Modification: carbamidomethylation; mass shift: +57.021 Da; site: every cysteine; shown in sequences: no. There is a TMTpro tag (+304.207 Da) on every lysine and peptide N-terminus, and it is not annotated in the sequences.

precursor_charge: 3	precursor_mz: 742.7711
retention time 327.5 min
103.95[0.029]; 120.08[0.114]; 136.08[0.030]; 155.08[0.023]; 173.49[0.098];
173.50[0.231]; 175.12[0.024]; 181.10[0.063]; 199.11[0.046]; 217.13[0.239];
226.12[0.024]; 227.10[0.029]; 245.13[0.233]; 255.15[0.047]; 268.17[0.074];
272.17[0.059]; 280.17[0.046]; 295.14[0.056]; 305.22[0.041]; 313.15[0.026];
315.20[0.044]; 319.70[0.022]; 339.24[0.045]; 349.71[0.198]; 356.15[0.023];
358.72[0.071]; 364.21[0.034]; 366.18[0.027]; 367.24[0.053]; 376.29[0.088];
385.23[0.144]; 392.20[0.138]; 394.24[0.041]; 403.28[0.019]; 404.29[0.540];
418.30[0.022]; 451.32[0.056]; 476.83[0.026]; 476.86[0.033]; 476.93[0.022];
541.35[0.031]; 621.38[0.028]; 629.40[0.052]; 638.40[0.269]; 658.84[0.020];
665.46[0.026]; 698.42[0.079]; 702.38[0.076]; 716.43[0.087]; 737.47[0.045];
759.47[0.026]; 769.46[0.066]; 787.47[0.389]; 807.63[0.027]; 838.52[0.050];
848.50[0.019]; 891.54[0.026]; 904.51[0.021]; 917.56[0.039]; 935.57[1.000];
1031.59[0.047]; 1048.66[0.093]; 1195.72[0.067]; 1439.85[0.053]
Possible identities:
* VPQSAPFFIPTVPGLVPR, 0.99
Modified residues: only the fixed ones
Chemical formula: C101[13C]7H169N23[15N]2O25
Monoisotopic mass: 2225.2897 Da
Error: +0.8 ppm
Intensity explained: 75%
Cleavages seen: 13 of 17
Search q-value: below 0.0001
Protein: WD repeat domain 36 (Wdr36, Q3TAQ9)
Position in protein: 731-748
Order not shown by the fragments: P2-Q3, P6-F7, G14-V16
Fragment annotation:
- y9, 935.57
- b1, 404.29
- b5, 787.47
- y6, 638.40
- int PF-CO, 217.13
- int PF, 245.13
- int PFF, 392.20
- imm(F), 120.08
- y10, 1048.66
- a1, 376.29
- b4, 716.43
- b4-H2O, 698.42
- int PGL, 268.17
- y11, 1195.72
- b5-H2O, 769.46
- int PT-H2O, 181.10
- y2, 272.17
- int PQS-H2O, 295.14
- int VPGL, 367.24
- y13, 1439.85
- b3, 629.40
- y8, 838.52
- y2-NH3, 255.15
- b7, 1031.59
- int PT, 199.11
- y7, 737.47
- intact tag, 305.22
- y9-H2O, 917.56
- y5, 541.35
- y6-NH3, 621.38
- int PQS, 313.15
- a5, 759.47
- int PQ, 226.12
- y1, 175.12
- int PG, 155.08
- y6^2, 319.70

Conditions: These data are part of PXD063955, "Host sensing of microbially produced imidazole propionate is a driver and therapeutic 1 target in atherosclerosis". Species sampled: Mus musculus. The digesting enzyme was trypsin. Tandem mass spectra were obtained on Orbitrap Fusion by means of HCD fragmentation.